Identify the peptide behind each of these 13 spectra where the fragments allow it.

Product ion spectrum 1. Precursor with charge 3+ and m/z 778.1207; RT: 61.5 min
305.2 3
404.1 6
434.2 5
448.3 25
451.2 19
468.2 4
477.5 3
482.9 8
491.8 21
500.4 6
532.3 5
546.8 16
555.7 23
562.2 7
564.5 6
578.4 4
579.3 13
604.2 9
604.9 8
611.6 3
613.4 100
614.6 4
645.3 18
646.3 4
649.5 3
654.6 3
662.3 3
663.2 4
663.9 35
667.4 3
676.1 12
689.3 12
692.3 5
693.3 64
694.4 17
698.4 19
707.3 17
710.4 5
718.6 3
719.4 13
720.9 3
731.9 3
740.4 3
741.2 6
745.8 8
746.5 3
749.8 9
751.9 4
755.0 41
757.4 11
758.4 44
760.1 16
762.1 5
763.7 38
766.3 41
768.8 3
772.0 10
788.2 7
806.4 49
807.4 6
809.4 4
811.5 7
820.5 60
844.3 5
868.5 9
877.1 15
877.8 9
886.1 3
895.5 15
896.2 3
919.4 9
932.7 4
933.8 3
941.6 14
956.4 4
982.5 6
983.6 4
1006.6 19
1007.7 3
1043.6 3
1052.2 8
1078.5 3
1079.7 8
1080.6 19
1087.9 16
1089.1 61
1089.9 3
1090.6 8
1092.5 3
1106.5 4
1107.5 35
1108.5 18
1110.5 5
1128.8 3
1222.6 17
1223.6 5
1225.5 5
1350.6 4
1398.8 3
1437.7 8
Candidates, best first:
* [+304.2071]-VQLLHSQN[+0.9840]TSLINQK[+304.2071], secure, 99%
Molecular formula: C90[13C]14H176N24[15N]4O31; Precursor mass error: -0.2 ppm; Explained intensity: 70%; Stretches of unproven order: none
Assigned peaks:
- 404.1: b1+
- 434.2: y1-NH3+
- 448.3: b5++
- 451.2: y1+
- 491.8: b6++
- 532.3: b2+
- 546.8: b7-H2O++
- 555.7: b7++
- 562.2: y2-NH3+
- 579.3: y2+
- 604.2: b8-H2O++
- 613.4: b8++
- 645.3: b3+
- 646.3: b3+ M+1
- 663.9: b9++
- 676.1: y9++ or y3-NH3+
- 693.3: y3+
- 694.4: y3+ M+1
- 698.4: b10-H2O++
- 707.3: b10++
- 719.4: y10++
- 740.4: b4-H2O+
- 755.0: b11-H2O++
- 758.4: b4+
- 763.7: b11++
- 772.0: prec-H2O+++
- 806.4: y4+
- 807.4: y4+ M+1
- 820.5: b12++
- 844.3: y12++
- 868.5: b13-H2O++
- 877.8: b13++
- 895.5: b5+
- 919.4: y5+
- 941.6: b14++
- 982.5: b6+
- 983.6: b6+ M+1
- 1006.6: y6+
- 1007.7: y6+ M+1
- 1090.6: y7-NH3+
- 1107.5: y7+
- 1108.5: y7+ M+1
- 1110.5: b7+
- 1222.6: y8+
- 1223.6: y8+ M+1
- 1225.5: b8+
- 1350.6: y9+
- 1437.7: y10+

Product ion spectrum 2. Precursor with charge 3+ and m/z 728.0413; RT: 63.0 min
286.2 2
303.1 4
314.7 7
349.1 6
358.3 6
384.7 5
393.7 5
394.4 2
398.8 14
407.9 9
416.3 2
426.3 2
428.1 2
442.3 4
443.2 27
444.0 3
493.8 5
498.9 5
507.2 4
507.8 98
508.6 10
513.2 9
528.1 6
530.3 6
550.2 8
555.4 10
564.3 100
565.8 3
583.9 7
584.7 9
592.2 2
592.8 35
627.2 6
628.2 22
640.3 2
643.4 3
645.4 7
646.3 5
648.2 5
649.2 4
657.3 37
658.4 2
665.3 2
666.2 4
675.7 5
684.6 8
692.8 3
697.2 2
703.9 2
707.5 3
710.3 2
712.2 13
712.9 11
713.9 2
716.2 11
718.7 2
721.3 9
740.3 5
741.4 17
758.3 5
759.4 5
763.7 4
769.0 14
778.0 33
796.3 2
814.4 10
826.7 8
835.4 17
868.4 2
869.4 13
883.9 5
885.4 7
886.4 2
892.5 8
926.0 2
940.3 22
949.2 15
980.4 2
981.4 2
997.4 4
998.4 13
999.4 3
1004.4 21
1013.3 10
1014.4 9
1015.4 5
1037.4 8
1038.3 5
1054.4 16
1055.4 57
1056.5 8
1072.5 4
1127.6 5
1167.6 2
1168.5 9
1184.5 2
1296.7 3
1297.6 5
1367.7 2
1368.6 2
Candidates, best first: no confident match

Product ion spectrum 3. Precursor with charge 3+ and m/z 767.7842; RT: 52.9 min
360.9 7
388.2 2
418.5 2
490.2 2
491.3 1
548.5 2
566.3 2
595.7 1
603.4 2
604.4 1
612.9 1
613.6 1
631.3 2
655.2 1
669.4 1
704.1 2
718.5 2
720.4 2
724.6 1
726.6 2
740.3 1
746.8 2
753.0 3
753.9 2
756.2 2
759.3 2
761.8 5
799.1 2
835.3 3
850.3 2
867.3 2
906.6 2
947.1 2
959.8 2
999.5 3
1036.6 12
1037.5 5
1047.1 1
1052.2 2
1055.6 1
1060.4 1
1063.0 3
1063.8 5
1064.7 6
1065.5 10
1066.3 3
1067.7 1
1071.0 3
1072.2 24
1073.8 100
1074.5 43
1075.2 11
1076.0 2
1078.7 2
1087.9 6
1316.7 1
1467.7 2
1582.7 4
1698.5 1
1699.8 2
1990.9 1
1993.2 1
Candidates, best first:
* GK[+304.2071]LTYTQQLEDLK[+304.2071]R, probable, 90%
Molecular formula: C90[13C]14H175N23[15N]4O30; Precursor mass error: -1.8 ppm; Explained intensity: 7%; Stretches of unproven order: G1-K2, L3-Y5, T6-D11, L12-R14
Assigned peaks:
- 360.9: y3++
- 490.2: b2+
- 720.4: y3+
- 761.8: prec-H2O+++
- 867.3: b5+
- 906.6: y12++
- 1078.7: b7-H2O+

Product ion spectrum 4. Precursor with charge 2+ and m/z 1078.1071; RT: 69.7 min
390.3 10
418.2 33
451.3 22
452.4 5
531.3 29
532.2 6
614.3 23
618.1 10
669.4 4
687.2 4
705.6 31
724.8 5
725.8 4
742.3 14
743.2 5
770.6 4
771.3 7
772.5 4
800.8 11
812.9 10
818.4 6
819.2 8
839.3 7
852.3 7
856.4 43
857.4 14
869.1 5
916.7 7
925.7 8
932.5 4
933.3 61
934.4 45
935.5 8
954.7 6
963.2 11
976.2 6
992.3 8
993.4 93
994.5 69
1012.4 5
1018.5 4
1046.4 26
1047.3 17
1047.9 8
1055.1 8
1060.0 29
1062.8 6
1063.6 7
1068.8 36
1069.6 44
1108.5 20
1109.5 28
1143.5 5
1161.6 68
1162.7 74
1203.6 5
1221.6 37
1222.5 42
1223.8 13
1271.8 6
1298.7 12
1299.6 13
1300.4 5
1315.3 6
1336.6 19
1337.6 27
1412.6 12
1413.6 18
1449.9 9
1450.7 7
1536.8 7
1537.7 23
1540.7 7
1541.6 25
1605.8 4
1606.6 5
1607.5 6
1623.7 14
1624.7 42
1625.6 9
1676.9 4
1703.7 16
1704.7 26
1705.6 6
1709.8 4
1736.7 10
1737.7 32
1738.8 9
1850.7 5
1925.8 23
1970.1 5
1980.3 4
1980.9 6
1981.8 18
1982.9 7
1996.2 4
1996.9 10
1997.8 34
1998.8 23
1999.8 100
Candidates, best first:
* [+304.2071]-LLSSLDIDHNQYK[+304.2071] isolated at M+1, secure, 99%
Molecular formula: C84[13C]14H158N20[15N]4O29; Explained intensity: 44%; Stretches of unproven order: S4-L5
Assigned peaks:
- 390.3: a1+
- 418.2: b1+
- 451.3: y1+
- 452.4: y1+ M+1
- 531.3: b2+
- 532.2: b2+ M+1
- 614.3: y2+
- 687.2: b4-H2O+
- 742.3: y3+
- 743.2: y3+ M+1
- 812.9: y11++
- 818.4: b5+
- 839.3: y4-NH3+
- 856.4: y4+
- 857.4: y4+ M+1
- 869.1: y12++
- 933.3: b6+
- 934.4: b6+ M+1
- 993.4: y5+
- 994.5: y5+ M+1
- 1018.5: a7+
- 1068.8: prec-H2O++
- 1108.5: y6+
- 1143.5: b8-H2O+
- 1161.6: b8+
- 1203.6: y7-H2O+
- 1221.6: y7+
- 1298.7: b9+
- 1336.6: y8+
- 1412.6: b10+
- 1536.8: y10+
- 1540.7: b11+
- 1605.8: y11-H2O+
- 1606.6: y11-NH3+
- 1623.7: y11+
- 1703.7: b12+

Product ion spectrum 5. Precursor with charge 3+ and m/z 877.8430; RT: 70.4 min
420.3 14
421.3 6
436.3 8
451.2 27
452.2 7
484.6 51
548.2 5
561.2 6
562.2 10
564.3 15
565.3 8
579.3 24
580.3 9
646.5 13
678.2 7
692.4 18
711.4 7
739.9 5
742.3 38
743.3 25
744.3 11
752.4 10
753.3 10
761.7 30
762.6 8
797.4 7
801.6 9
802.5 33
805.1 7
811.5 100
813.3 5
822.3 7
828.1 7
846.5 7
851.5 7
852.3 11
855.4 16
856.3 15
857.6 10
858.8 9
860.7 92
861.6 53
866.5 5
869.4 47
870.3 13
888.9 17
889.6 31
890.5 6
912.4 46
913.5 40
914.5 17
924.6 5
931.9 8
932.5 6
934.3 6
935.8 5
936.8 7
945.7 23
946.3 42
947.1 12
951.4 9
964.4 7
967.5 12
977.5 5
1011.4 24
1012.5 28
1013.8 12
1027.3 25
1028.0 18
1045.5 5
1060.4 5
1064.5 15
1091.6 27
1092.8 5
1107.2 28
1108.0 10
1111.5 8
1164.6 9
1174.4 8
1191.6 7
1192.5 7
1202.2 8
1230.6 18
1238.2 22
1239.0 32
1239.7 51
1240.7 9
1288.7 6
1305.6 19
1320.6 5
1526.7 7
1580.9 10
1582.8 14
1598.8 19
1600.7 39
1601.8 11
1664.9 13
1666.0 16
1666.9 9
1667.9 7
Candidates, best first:
* [+304.2071]-N[+0.9840]K[+304.2071]DPLNETVVGLYQK[+304.2071], secure, 98%
Molecular formula: C100[13C]21H198N22[15N]6O35; Precursor mass error: -1.1 ppm; Explained intensity: 33%; Stretches of unproven order: L5-N6, E7-T8
Assigned peaks:
- 420.3: b1+
- 451.2: y1+
- 452.2: y1+ M+1
- 484.6: b3++
- 561.2: y2-H2O+
- 562.2: y2-NH3+
- 579.3: y2+
- 580.3: y2+ M+1
- 646.5: b6++
- 742.3: y3+
- 752.4: b8-H2O++
- 761.7: b8++
- 851.5: b10-H2O++
- 852.3: b2+
- 855.4: y4+
- 860.7: b10++
- 888.9: b11++
- 912.4: y5+
- 945.7: b12++
- 967.5: b3+
- 1011.4: y6+
- 1027.3: b13++
- 1064.5: b4+
- 1664.9: y12+
- 1666.0: y12+ M+1

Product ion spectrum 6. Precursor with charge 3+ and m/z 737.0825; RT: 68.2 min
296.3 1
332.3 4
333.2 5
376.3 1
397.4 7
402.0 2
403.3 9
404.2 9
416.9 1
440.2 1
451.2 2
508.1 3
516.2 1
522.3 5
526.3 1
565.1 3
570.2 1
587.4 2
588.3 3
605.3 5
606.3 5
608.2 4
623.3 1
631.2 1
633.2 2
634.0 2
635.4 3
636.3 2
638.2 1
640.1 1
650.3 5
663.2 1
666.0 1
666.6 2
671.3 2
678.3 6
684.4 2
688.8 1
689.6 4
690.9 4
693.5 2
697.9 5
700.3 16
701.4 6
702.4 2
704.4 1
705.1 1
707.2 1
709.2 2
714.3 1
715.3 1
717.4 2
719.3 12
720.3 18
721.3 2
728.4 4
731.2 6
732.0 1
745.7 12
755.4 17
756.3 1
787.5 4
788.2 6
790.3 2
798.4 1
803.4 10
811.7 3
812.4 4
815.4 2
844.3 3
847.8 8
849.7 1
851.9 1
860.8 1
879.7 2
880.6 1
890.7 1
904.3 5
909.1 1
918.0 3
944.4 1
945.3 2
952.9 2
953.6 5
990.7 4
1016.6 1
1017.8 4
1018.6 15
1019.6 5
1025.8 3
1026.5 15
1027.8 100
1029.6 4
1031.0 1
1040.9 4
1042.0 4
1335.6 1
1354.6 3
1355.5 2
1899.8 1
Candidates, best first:
* [+304.2071]-ANDDLK[+304.2071]EN[+0.9840]IAIVER, secure, 99%
Molecular formula: C83[13C]14H163N21[15N]4O32; Precursor mass error: +0.4 ppm; Explained intensity: 23%; Stretches of unproven order: A1-D3, L5-E7, I9-I11, E13-R14
Assigned peaks:
- 403.3: y3+
- 588.3: b3-NH3+
- 605.3: b3+
- 697.9: b7++
- 700.3: y6+
- 701.4: y6+ M+1
- 720.3: b4+
- 721.3: b4+ M+1
- 731.2: prec-H2O+++
- 745.7: y10++
- 755.4: b8++
- 904.3: b11++
- 953.6: b12++

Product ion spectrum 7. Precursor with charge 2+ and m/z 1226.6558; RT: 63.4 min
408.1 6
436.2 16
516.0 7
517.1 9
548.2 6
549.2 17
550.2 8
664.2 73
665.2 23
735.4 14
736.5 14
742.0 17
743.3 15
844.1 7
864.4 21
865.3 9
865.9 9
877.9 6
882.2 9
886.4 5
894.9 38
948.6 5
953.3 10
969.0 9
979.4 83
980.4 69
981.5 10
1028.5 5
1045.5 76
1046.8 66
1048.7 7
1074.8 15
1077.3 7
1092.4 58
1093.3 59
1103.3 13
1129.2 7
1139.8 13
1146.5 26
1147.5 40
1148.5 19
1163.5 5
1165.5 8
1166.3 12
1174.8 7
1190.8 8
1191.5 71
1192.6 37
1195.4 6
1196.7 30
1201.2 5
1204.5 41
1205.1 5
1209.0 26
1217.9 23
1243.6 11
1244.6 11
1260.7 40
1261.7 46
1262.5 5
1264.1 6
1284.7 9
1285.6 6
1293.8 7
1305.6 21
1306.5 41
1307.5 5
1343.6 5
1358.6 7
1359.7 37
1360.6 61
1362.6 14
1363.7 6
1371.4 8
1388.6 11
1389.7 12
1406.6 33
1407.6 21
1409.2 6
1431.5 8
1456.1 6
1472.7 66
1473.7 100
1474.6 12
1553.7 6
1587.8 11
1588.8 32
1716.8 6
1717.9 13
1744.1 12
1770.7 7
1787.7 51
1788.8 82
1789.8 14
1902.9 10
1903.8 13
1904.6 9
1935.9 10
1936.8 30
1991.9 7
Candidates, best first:
* [+304.2071]-MLDAEDIVNTPK[+304.2071]PDER isolated at M+1, probable, 85%
* [+304.2071]-MLDAEDIVN[+0.9840]TPK[+304.2071]PDER, outside chance, 15%
Either deamidation, or the instrument picked a heavier isotope.
Molecular formula: C93[13C]14H177N23[15N]4O35S; Explained intensity: 45%; Stretches of unproven order: P13-R16
Assigned peaks for the first candidate:
- 408.1: a1+
- 436.2: b1+
- 516.0: y4+
- 549.2: b2+
- 550.2: b2+ M+1
- 664.2: b3+
- 665.2: b3+ M+1
- 735.4: b4+
- 864.4: b5+
- 865.3: b5+ M+1
- 894.9: y13++
- 948.6: y5+
- 979.4: b6+
- 1028.5: y6-NH3+
- 1045.5: y6+
- 1092.4: b7+
- 1146.5: y7+
- 1163.5: a8+
- 1191.5: b8+
- 1192.6: b8+ M+1
- 1243.6: y8-NH3+
- 1260.7: y8+
- 1305.6: b9+
- 1359.7: y9+
- 1388.6: b10-H2O+
- 1389.7: b10-NH3+
- 1406.6: b10+
- 1407.6: b10+ M+1
- 1472.7: y10+
- 1587.8: y11+
- 1716.8: y12+
- 1770.7: y13-NH3+
- 1787.7: y13+
- 1902.9: y14+
- 1903.8: y14+ M+1
- 1935.9: b12+

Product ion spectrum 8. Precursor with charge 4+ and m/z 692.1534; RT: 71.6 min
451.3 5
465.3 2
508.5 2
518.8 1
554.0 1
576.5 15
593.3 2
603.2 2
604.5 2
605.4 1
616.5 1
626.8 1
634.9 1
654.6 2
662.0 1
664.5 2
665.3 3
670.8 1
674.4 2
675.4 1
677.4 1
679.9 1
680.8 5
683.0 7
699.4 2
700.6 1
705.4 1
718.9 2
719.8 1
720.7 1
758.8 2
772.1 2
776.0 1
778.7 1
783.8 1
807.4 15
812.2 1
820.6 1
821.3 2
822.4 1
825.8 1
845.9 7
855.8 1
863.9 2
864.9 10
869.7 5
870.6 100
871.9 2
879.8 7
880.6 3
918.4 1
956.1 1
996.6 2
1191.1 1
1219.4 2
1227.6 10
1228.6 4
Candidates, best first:
* [+304.2071]-WLK[+304.2071]DGVELTREETFK[+304.2071] isolated at M+2, secure, 99%
Molecular formula: C108[13C]21H206N24[15N]6O35; Explained intensity: 20%; Stretches of unproven order: W1-L2, G5-E7, L8-R10, E11-F14
Assigned peaks:
- 451.3: y1+
- 576.5: b4++ or a2+
- 603.2: b10+++
- 604.5: b2+
- 664.5: y8++
- 807.4: y11++
- 864.9: y12++

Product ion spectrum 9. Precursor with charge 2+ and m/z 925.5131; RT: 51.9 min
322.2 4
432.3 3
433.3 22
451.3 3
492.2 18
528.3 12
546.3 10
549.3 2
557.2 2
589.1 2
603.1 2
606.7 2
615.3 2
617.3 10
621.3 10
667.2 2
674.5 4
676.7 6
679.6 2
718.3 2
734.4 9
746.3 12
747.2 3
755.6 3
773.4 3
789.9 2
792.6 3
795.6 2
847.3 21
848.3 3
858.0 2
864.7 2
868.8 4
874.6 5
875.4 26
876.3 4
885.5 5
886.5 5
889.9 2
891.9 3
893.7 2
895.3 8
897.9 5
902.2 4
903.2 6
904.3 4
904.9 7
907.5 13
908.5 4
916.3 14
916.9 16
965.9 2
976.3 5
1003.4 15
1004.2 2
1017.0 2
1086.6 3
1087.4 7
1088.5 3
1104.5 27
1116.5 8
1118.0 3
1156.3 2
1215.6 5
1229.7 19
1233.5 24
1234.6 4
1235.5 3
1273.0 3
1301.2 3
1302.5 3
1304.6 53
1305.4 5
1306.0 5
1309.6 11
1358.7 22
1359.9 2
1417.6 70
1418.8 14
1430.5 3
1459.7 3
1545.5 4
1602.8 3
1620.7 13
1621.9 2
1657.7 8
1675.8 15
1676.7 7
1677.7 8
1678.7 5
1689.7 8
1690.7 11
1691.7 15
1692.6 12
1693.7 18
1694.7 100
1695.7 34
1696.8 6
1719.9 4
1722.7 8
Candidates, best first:
* K[+304.2071]LAEQELIETSER, probable, 95%
Molecular formula: C73[13C]7H137N19[15N]2O28; Precursor mass error: -0.1 ppm; Explained intensity: 46%; Stretches of unproven order: S11-E12
Assigned peaks:
- 492.2: y4+
- 528.3: b2-H2O+
- 546.3: b2+
- 603.1: y5-H2O+
- 617.3: b3+ or y10++
- 621.3: y5+
- 718.3: a4+
- 734.4: y6+
- 746.3: b4+
- 747.2: b4+ M+1
- 847.3: y7+
- 848.3: y7+ M+1
- 874.6: b5+
- 916.3: prec-H2O++
- 1003.4: b6+
- 1004.2: b6+ M+1
- 1087.4: y9-NH3+
- 1088.5: y9-NH3+ M+1
- 1104.5: y9+
- 1116.5: b7+
- 1215.6: y10-H2O+
- 1229.7: b8+
- 1233.5: y10+
- 1234.6: y10+ M+1
- 1304.6: y11+
- 1305.4: y11+ M+1
- 1358.7: b9+
- 1417.6: y12+
- 1418.8: y12+ M+1
- 1459.7: b10+
- 1675.8: b12+
- 1676.7: b12+ M+1

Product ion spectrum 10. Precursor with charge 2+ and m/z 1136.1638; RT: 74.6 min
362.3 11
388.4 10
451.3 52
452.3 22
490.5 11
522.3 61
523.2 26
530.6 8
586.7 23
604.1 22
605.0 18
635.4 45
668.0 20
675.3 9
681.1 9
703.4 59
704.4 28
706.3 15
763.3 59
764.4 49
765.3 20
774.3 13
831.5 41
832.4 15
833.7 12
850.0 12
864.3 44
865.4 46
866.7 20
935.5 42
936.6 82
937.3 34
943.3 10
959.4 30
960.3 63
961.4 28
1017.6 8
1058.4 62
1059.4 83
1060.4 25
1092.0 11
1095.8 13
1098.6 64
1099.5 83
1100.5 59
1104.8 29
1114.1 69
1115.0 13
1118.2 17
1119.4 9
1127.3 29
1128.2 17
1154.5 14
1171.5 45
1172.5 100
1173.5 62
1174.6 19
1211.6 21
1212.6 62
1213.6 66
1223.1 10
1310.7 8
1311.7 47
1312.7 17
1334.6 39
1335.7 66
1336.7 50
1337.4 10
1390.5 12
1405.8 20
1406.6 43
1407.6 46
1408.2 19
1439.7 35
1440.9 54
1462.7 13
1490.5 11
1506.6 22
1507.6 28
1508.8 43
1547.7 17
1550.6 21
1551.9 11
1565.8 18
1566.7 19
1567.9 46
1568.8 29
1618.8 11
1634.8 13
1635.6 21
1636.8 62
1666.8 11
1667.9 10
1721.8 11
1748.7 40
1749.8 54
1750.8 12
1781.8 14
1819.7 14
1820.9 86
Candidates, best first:
* [+304.2071]-GQNVQQVIYATGALAK[+304.2071] isolated at M+2, uncertain, 50%
* [+304.2071]-GQNVQQ[+0.9840]VIYATGALAK[+304.2071] isolated at M+1, uncertain, 40%
* [+304.2071]-GQNVQ[+0.9840]QVIYATGALAK[+304.2071] isolated at M+1, outside chance, 5%
Either deamidation, or the instrument picked a heavier isotope.
Assigned peaks for the first candidate:
- 362.3: b1+
- 451.3: y1+
- 452.3: y1+ M+1
- 522.3: y2+
- 523.2: y2+ M+1
- 604.1: b3+
- 635.4: y3+
- 675.3: a4+
- 703.4: b4+
- 704.4: b4+ M+1
- 706.3: y4+
- 763.3: y5+
- 831.5: b5+
- 832.4: b5+ M+1
- 833.7: y13++
- 864.3: y6+
- 935.5: y7+
- 959.4: b6+
- 1058.4: b7+
- 1098.6: y8+
- 1154.5: b8-NH3+
- 1171.5: b8+
- 1211.6: y9+
- 1310.7: y10+
- 1334.6: b9+
- 1405.8: b10+
- 1506.6: b11+
- 1566.7: y12+
- 1634.8: b13+

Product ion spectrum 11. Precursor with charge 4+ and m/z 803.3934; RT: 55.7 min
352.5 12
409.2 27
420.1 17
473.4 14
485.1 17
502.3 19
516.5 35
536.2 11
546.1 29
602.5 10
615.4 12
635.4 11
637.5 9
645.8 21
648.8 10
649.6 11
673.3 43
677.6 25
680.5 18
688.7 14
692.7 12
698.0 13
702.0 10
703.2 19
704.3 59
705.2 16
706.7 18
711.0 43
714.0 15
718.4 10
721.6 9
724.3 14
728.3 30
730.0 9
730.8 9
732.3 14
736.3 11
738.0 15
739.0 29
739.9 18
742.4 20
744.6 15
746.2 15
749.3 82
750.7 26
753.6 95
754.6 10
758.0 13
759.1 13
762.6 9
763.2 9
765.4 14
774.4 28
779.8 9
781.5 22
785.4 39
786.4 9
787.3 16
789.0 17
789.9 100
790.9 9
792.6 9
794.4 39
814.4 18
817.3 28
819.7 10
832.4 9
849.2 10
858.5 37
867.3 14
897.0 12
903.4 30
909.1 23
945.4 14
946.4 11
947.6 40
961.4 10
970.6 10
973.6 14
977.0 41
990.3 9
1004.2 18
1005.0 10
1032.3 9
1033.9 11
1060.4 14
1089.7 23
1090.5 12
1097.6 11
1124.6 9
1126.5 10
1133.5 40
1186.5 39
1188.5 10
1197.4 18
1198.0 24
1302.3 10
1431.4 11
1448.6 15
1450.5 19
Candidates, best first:
* [+304.2071]-VDNALQSGNSQESVTEQDSK[+304.2071]DSTY, secure, 99%
Molecular formula: C120[13C]14H214N32[15N]4O54; Precursor mass error: -0.4 ppm; Explained intensity: 18%; Stretches of unproven order: V1-A4, G8-Q11, S13-V14, T15-K20, D21-Y24
Assigned peaks:
- 485.1: y4+
- 704.3: b4+
- 705.2: b4+ M+1
- 774.4: b12++
- 817.3: b5+
- 832.4: y12++
- 858.5: b14-H2O++
- 867.3: b14++
- 897.0: y13++
- 945.4: b6+
- 946.4: b6+ M+1
- 1004.2: y6+ or y15++
- 1032.3: b7+
- 1133.5: y18++
- 1186.5: b9-NH3+
- 1197.4: y19++

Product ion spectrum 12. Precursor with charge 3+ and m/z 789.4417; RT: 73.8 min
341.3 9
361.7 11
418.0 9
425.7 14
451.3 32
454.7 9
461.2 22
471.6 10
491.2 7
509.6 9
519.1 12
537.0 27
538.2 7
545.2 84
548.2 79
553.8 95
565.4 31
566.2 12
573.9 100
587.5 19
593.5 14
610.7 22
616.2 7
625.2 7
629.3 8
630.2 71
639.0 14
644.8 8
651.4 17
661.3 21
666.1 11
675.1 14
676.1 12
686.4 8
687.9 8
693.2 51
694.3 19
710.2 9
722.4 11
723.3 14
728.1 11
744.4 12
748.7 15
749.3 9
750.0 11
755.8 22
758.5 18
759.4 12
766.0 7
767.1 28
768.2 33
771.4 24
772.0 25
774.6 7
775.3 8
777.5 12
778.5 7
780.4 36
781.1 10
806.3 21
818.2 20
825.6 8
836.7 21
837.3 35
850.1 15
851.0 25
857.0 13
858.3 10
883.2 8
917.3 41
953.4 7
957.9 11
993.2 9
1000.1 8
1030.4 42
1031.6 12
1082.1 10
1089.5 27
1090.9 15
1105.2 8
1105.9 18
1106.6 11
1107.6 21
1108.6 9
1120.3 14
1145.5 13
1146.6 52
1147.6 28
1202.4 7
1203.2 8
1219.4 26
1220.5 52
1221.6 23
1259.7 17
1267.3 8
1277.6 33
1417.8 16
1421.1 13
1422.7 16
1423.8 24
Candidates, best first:
* [+304.2071]-QFAAQAN[+0.9840]AIGPWIQNK[+304.2071], probable, 95%
Molecular formula: C96[13C]14H170N24[15N]4O29; Precursor mass error: -0.3 ppm; Explained intensity: 44%; Stretches of unproven order: Q1-A3, Q5-A6
Assigned peaks:
- 451.3: y1+
- 545.2: y6++ or b8-H2O++
- 548.2: y2-NH3+
- 565.4: y2+
- 566.2: y2+ M+1
- 573.9: y7++
- 610.7: b9++
- 630.2: y8++
- 651.4: b3+
- 666.1: y9++
- 687.9: b11++
- 693.2: y3+
- 694.3: y3+ M+1
- 722.4: b4+
- 723.3: y10++
- 806.3: y4+
- 837.3: b13++
- 858.3: y13++
- 1089.5: y6+
- 1107.6: b8+
- 1108.6: b8+ M+1
- 1146.6: y7+
- 1147.6: y7+ M+1
- 1220.5: b9+
- 1221.6: b9+ M+1
- 1259.7: y8+
- 1277.6: b10+

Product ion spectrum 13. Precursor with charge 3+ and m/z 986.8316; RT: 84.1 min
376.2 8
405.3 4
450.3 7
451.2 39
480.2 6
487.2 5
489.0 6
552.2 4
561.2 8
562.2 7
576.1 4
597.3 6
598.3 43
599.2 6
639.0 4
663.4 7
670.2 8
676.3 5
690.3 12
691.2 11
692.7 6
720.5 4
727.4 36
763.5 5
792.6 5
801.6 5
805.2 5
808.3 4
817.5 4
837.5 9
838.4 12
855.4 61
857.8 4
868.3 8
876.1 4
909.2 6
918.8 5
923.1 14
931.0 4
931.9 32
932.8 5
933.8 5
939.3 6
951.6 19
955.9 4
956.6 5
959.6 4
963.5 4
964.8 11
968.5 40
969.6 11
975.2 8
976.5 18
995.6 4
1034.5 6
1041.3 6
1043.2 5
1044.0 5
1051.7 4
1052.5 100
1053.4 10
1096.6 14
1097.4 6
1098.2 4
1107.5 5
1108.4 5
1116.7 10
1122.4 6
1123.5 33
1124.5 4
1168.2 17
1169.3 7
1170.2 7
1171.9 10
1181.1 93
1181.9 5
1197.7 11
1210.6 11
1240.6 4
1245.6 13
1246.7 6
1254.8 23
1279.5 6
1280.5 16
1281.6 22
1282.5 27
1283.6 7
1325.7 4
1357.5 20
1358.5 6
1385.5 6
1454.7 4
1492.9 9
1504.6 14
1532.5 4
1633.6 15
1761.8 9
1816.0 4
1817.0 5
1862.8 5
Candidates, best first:
* [+304.2071]-AGGAN[+0.9840]SNVFSM[+15.9949]FEQTQIQEFK[+304.2071], probable, 90%
Molecular formula: C118[13C]14H202N28[15N]4O42S; Precursor mass error: +0.1 ppm; Explained intensity: 65%; Stretches of unproven order: G2-A4, S6-V8
Assigned peaks:
- 376.2: b1+
- 405.3: a2+
- 451.2: y1+
- 561.2: b4+
- 598.3: y2+
- 599.2: y2+ M+1
- 663.4: y8++
- 670.2: b11-H2O++
- 676.3: b5+
- 727.4: y3+
- 808.3: b13-H2O++
- 838.4: y4-NH3+
- 855.4: y4+
- 923.1: b15-H2O++
- 931.9: b15++
- 968.5: y5+
- 969.6: y5+ M+1
- 976.5: b8+
- 1052.5: b17++
- 1096.6: y6+
- 1097.4: y6+ M+1
- 1107.5: b18-H2O++
- 1116.7: b18++
- 1123.5: b9+
- 1124.5: b9+ M+1
- 1171.9: b19-H2O++
- 1181.1: b19++
- 1197.7: y7+
- 1210.6: b10+
- 1245.6: b20-H2O++
- 1254.8: b20++ or y19-H2O++
- 1325.7: y8+
- 1357.5: b11+
- 1358.5: b11+ M+1
- 1454.7: y9+
- 1504.6: b12+
- 1633.6: b13+
- 1761.8: b14+
- 1862.8: b15+

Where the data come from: The sample analysed here came from Homo sapiens. The study asks how extracellular matrix remodelling in heart failure changes the RNA-binding protein hnRNPC, its localisation to the sarcomeric Z-disk, and alternative splicing. The proteomics part uses hnRNPC immunoprecipitation and TMT-labelled quantitative proteomics. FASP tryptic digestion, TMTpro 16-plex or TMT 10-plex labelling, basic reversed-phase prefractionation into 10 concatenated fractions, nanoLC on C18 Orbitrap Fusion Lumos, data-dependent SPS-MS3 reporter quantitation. Protein digestion was performed with trypsin. Acquisition details: instrument Orbitrap Fusion Lumos, fragmentation CID. Fragment tolerance: 0.5 m/z.